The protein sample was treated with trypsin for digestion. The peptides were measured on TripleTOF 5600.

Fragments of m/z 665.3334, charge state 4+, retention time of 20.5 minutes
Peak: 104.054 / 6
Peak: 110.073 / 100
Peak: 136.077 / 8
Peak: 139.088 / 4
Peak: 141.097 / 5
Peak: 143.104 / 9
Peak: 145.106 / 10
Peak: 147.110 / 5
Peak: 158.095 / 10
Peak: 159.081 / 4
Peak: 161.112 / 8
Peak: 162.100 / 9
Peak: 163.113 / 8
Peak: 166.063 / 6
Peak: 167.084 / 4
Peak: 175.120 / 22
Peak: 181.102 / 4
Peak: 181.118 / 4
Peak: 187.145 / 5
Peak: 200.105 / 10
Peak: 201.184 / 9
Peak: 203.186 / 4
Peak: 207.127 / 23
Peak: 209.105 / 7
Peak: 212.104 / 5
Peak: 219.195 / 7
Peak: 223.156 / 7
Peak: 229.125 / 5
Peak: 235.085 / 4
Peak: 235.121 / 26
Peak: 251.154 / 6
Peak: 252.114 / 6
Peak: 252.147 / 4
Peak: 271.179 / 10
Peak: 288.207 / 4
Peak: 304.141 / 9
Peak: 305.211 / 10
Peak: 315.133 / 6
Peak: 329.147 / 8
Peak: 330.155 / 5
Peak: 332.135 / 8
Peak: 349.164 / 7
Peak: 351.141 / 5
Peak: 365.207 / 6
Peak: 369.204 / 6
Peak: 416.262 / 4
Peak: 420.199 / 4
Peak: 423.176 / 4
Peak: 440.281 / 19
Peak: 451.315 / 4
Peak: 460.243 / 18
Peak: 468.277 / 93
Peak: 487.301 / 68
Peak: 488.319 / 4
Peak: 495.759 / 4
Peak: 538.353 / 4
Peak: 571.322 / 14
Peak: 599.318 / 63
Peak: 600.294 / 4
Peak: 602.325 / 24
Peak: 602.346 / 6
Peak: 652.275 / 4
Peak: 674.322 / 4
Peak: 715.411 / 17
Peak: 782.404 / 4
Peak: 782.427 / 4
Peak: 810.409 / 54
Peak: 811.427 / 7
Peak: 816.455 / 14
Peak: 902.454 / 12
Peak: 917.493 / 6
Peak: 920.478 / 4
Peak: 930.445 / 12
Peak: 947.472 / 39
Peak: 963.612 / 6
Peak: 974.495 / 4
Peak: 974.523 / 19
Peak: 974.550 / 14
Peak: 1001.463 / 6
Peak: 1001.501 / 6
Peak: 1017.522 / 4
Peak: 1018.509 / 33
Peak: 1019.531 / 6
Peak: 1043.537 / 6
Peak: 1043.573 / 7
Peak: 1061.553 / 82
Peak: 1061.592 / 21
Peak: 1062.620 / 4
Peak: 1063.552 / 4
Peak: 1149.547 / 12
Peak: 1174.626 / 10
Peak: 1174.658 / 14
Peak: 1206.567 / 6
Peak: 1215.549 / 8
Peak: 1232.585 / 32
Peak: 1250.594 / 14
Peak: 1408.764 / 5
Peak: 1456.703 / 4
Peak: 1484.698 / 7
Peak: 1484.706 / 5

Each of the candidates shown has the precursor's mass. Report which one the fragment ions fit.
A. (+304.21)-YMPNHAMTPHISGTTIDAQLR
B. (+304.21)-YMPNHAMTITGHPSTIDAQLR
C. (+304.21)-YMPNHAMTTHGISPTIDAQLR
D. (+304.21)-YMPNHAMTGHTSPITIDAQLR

Option A. Matched b and y ions: 21 for A, 15 for B, 15 for C and 15 for D.

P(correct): 0.99
Labelled peaks:
110.07,imm H
468.28,b1
1061.55,y10
487.30,y4
599.32,b2
810.41,b4
947.47,b5
1018.51,b6
1232.59,b8-18
235.12,int PH
602.33,y5
175.12,y1
440.28,a1
974.52,y9
715.41,y6
571.32,a2
816.46,y7
1174.66,y11
1250.59,b8
930.45,b5-17
1149.55,b7
305.21,intact tag
271.18,y2-17
200.11,int AQ
158.10,y1-17
136.08,imm Y
349.16,int PNH
209.11,int HA
1001.46,b6-17
917.49,y8
104.05,imm M
1043.54,y10-18
212.10,int PN
1484.71,b10
1408.76,y13
420.20,int PNHA
674.32,b9^2
416.26,y3
288.21,y2